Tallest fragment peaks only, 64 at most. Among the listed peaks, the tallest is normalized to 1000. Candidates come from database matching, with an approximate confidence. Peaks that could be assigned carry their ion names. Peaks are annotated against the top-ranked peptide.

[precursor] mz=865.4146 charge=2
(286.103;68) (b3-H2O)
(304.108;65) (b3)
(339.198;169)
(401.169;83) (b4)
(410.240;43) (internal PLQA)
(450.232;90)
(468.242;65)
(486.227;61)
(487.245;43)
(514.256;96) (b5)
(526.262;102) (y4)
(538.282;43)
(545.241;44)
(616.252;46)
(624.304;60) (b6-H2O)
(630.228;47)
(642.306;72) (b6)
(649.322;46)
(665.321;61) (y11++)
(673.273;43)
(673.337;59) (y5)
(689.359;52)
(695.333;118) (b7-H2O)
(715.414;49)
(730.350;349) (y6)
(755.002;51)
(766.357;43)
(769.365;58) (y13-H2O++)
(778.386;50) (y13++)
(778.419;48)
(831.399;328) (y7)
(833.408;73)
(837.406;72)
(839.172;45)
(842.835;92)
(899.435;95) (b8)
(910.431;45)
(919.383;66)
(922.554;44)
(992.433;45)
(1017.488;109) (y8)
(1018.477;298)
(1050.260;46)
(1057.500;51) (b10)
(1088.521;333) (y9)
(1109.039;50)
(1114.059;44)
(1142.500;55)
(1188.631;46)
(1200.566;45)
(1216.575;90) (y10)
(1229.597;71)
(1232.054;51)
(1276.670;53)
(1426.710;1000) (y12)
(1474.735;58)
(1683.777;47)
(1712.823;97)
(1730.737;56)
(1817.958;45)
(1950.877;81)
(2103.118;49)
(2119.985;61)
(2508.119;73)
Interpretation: SSEPLQAWTGFYTSR
P(correct): 99%
Next best: none close
PTMs: none; Elemental formula: C78H112N20O25; Matched intensity: 54%; Protein's organism: Mus musculus; Termini: one end was not made by the enzyme; Stretches of unproven order: Y12-R15

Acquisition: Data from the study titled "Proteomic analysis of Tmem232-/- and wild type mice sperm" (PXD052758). The biological source of the sample is Mus musculus. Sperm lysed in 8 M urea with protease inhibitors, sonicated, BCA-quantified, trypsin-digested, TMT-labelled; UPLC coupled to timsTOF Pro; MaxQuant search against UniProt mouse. Conditions of this sample: material: sperm from caudal epididymis; time: 8 weeks old; multiplexed genotypes: Tmem232 knockout and wild type. Digest: trypsin. Instrument = timsTOF Pro. Fragments with a clear isotope pattern were recalculated as singly charged ions.